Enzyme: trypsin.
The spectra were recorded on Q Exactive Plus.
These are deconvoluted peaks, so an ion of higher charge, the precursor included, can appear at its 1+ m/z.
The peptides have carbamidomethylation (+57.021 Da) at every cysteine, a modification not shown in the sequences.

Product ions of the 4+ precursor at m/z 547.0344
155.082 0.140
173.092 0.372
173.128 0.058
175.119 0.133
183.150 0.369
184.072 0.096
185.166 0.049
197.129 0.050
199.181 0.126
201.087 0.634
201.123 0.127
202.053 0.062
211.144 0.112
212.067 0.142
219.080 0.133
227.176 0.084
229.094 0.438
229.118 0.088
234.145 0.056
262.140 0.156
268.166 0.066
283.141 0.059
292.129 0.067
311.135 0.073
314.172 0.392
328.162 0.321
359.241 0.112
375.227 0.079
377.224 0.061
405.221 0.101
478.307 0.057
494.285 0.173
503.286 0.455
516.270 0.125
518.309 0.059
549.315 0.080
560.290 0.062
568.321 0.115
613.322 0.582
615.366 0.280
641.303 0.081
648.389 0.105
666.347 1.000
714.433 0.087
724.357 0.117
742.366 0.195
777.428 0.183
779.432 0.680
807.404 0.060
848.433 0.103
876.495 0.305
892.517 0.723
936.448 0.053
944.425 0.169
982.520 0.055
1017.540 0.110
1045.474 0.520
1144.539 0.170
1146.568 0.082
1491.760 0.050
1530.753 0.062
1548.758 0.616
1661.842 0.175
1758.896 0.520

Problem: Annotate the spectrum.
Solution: {"y(1) +R": 175.119, "y(4) +GHF": 516.270, "y(5) +P": 613.322, "y(6) +E": 742.366, "y(8) +SD": 944.425, "y(9) +T": 1045.474, "y(10) +V": 1144.539, "y(11)(2+) +H": 641.303, "y(14) +GPL": 1548.758, "y(15) +I": 1661.842, "y(16) +P": 1758.896, "b(2) +NN": 229.094, "b(3) +V": 328.162, "y(6)-18": 724.357, "y(14)-18": 1530.753, "b(2)-17": 212.067, "b(3)-17": 311.135, "PIG internal": 268.166, "PIGPL internal": 478.307, "PIGPLH internal": 615.366}

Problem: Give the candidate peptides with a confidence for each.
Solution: NNVVPIGPLHVTSDEPGHFR
Match confidence: 99%